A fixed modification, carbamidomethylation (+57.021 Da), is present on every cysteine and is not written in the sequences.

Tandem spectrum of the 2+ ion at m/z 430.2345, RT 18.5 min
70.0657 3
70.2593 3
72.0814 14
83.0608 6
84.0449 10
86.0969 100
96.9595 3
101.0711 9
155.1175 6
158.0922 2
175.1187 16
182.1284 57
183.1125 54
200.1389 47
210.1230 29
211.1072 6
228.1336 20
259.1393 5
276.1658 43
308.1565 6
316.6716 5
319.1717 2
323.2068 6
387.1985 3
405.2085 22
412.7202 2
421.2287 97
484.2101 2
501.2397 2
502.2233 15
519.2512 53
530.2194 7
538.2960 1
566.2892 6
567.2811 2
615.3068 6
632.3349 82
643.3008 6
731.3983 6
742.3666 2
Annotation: 175.12: y1 +R, 276.17: y2 +T, 405.21: y3 +E, 519.25: y4 +N, 632.33: y5 +L, 316.67: y5(2+), 731.40: y6 +V, 228.13: b2 +QV, 158.09: y1-NH3, 259.14: y2-NH3, 387.20: y3-H2O, 501.24: y4-H2O, 502.22: y4-NH3, 615.31: y5-NH3, 308.16: y5-NH3(2+), 210.12: b2-H2O, 211.11: b2-NH3, 323.21: b3-H2O, 566.29: b5-H2O, 567.28: b5-NH3, 101.07: a1, 200.14: a2, 421.23: prec-H2O(2+), 72.08: imm. V, 84.04: imm. E-H2O, 86.10: imm. L/I
Leading candidate: QVLNETR
ID confidence: 0.99
Modifications: none | Formula: C35H62N12O13 | Theoretical neutral mass: 858.4559 Da | Intensity explained: 80% | Backbone bonds with an ion: 6 of 6 | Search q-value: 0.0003

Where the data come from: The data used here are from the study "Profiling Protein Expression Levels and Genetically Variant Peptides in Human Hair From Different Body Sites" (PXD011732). Sample origin: Homo sapiens. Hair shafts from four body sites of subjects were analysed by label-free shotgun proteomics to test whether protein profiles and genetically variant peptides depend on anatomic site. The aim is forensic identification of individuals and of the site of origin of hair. Peptides were produced with trypsin as the protease. Acquired on Q Exactive with HCD.